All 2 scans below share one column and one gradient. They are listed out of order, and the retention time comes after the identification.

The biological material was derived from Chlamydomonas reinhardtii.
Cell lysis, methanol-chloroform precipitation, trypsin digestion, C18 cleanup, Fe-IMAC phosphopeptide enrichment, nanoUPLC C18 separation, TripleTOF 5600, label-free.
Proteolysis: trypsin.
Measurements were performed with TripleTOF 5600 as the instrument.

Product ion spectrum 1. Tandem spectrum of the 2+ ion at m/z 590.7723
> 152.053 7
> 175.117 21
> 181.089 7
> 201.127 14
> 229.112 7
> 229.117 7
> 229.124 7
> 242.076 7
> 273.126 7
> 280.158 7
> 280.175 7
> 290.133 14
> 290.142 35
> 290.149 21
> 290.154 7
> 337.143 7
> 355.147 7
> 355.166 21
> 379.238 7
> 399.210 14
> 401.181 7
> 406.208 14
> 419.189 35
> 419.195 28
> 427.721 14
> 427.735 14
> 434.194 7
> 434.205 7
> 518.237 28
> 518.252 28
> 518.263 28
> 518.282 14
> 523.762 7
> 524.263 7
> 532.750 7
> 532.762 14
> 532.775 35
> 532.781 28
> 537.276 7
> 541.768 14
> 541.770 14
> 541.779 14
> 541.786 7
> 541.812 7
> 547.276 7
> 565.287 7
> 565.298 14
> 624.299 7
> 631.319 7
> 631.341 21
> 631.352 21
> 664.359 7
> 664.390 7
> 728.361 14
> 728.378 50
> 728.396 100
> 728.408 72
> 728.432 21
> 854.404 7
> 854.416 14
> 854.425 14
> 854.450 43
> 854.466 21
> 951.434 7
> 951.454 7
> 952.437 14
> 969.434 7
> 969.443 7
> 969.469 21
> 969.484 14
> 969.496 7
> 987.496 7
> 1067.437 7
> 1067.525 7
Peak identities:
  175.117 y1 +R
  290.149 y2 +D
  419.189 y3 +E
  518.252 y4 +V
  631.341 y5 +L
  728.396 y6 +P
  1067.437 y9 +DGS(+79.97)
  229.117 b2 +LD
  401.181 y3-H2O
  399.210 y7-H3PO4++
  854.425 y8-H3PO4
  427.721 y8-H3PO4++
  969.469 y9-H3PO4
  355.166 b4-H3PO4
  565.298 b6-H3PO4
  664.359 b7-H3PO4
  201.127 a2
  541.779 prec-H3PO4++
Possible sequences:
#1 LDGS(+79.97)PLVEDR	near certain
Recorded at 52.9 min

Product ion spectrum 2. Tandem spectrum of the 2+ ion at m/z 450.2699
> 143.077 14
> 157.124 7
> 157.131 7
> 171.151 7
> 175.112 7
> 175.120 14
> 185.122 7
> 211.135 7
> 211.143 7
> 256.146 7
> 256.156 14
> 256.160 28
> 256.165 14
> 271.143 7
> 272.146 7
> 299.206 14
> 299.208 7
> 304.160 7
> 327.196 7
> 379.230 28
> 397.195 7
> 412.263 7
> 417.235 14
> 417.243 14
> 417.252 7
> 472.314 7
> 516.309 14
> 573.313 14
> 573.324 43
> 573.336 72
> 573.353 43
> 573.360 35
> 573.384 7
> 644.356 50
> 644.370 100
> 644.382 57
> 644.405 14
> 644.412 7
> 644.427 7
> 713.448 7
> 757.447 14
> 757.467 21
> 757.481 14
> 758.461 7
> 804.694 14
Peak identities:
  175.120 y1 +R
  304.160 y2 +E
  417.243 y3 +L
  516.309 y4 +V
  573.336 y5 +G
  644.370 y6 +A
  757.447 y7 +L
  379.230 y7++
  256.165 b3 +AAL
  327.196 b4 +A
  299.206 a4
Possible sequences:
#1 AALAGVLER	near certain
Recorded at 58.4 min